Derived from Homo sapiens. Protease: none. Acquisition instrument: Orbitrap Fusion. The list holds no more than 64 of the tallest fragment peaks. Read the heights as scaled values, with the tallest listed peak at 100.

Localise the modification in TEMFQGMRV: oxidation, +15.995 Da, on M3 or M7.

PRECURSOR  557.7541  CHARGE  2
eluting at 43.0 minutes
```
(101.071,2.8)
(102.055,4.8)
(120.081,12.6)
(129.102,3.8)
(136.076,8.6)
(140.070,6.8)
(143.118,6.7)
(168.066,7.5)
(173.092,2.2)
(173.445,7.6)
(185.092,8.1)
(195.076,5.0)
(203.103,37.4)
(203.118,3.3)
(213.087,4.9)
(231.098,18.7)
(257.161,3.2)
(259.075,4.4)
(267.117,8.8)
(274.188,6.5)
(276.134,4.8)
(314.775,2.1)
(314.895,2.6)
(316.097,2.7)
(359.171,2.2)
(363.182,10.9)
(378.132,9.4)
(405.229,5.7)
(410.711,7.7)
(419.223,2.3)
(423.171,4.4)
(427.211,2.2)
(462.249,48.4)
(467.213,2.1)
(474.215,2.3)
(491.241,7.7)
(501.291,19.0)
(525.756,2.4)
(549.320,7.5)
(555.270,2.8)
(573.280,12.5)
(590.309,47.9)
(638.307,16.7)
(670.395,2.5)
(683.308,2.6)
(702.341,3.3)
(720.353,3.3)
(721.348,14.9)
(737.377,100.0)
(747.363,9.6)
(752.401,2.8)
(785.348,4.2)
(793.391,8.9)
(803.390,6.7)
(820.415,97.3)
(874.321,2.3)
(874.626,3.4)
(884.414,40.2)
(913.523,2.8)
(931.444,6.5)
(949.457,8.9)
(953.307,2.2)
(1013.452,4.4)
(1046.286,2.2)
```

M3 fits y4 at 462.249, y5 at 590.309 and y6 at 737.377; the alternative, M7, fails to. The answer is M3, corresponding to TEM[+15.9949]FQGMRV.

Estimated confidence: firm, 99%
Fragment assignments: imm Q 101.07; imm E 102.06; imm F 120.08; a2 203.10; b2-H2O 213.09; b2 231.10; y2-NH3 257.16; y2 274.19; int FQ 276.13; b3 378.13; y3 405.23; int M[+15.9949]FQ 423.17; y4 462.25; prec-CH4SO++ 525.76; y5-NH3 573.28; y5 590.31; y6-NH3 720.35; y6 737.38; y7-CH4SO 820.42; y7 884.41; y8-CH4SO 949.46; y8 1013.45